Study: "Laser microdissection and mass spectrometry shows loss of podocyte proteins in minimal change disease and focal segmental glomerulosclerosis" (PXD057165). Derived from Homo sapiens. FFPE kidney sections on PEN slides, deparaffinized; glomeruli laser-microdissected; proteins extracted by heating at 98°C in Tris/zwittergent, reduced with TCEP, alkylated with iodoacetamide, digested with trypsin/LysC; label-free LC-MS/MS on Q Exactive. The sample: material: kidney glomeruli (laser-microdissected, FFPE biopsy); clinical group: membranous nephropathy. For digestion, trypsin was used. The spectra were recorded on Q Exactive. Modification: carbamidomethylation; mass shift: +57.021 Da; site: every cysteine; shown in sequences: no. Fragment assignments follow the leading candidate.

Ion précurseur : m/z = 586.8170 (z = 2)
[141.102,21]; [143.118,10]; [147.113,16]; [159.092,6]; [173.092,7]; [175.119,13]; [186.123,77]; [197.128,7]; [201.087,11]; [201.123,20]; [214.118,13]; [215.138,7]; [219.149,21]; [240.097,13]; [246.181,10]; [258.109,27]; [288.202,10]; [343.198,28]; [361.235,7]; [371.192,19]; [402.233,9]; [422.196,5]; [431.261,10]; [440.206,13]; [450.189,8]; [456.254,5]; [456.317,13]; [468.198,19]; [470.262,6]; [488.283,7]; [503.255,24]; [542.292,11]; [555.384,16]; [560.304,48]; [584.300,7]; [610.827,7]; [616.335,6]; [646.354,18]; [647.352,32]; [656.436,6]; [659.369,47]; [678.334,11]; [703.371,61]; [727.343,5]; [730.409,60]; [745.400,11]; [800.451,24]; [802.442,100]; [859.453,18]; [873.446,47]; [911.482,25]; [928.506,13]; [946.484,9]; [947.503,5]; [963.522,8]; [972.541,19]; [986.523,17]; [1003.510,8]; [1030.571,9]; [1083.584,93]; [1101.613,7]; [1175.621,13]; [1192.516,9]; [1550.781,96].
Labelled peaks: a2 (173.092) | y1 (175.119) | b2 (201.087) | internal GVG (214.118) | b3-H2O (240.097) | b3 (258.109) | a4 (343.198) | b4 (371.192) | b5 (470.262) | y5 (503.255) | y6 (616.335) | y7 (703.371) | y8 (802.442) | y10 (972.541)
Ranked matches:
* [Delta:H(2)C(2)]-SSGIVSLGVGDR	favoured, 75%
Neutral mass: 1171.619 Da